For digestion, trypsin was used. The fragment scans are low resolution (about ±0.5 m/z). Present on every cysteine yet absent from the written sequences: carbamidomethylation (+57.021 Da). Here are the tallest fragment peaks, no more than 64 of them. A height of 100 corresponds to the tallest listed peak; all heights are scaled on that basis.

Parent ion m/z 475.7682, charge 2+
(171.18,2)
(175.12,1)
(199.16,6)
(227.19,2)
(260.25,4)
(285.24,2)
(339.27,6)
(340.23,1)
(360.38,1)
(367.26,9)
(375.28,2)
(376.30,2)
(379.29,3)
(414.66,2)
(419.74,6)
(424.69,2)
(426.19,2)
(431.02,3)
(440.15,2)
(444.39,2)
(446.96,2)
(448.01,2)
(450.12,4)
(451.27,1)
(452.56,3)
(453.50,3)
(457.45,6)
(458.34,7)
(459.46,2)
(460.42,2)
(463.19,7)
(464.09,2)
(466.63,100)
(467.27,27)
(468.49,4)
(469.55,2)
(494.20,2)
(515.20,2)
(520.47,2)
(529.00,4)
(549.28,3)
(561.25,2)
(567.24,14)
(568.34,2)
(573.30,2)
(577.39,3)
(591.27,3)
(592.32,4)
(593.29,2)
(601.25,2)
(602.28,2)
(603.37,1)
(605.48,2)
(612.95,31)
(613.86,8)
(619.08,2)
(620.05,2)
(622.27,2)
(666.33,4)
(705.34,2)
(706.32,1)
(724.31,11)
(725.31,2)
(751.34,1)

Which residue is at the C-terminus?
It is lysine (K).

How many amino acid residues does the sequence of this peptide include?
9 amino acid residues.

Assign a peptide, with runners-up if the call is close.
QGVVTVYGK, high, 95%

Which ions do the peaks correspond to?
466.63 = parent-H2O++, 567.24 = y5, 367.26 = y3, 666.33 = y6, 549.28 = y5-H2O, 568.34 = y5 isotope

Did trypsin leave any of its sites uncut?
No missed cleavages.

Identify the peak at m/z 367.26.
The signal at m/z 367.26 corresponds to y3, namely the last 3 residues (YGK), charge 1+.